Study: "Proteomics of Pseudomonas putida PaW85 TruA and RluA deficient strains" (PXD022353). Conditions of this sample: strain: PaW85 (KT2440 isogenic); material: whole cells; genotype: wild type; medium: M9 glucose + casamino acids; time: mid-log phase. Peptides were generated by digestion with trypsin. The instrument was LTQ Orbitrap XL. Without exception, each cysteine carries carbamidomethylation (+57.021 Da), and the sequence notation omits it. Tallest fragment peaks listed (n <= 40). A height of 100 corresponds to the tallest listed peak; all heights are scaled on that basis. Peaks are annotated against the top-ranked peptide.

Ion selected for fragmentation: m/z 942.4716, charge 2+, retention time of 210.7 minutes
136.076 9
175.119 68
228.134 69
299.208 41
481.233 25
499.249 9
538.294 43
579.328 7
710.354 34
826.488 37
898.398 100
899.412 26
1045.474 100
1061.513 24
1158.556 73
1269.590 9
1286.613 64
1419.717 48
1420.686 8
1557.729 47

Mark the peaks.
y1 +R (175.12); y4 +YSL (538.29); y6 +GD (710.35); y8 +GM (898.40); y9 +F (1045.47); y10 +L (1158.56); y11 +Q (1286.61); y14 +GDV (1557.73); b3 +LGG (228.13); b6 +VGD (499.25); y11-NH3 (1269.59); b6-H2O (481.23); imm. Y (136.08)

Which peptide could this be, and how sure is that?
LGGVGDVQLFGMGDYSLR - 0.99

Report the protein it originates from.
Efflux pump membrane transporter (mexF, Q88HD4), residues 171 to 188.

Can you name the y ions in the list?
y1, y4, y6, y8, y9, y10, y11 and y14.

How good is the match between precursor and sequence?
The error is +2.1 ppm, given a calculated m/z of 942.4696.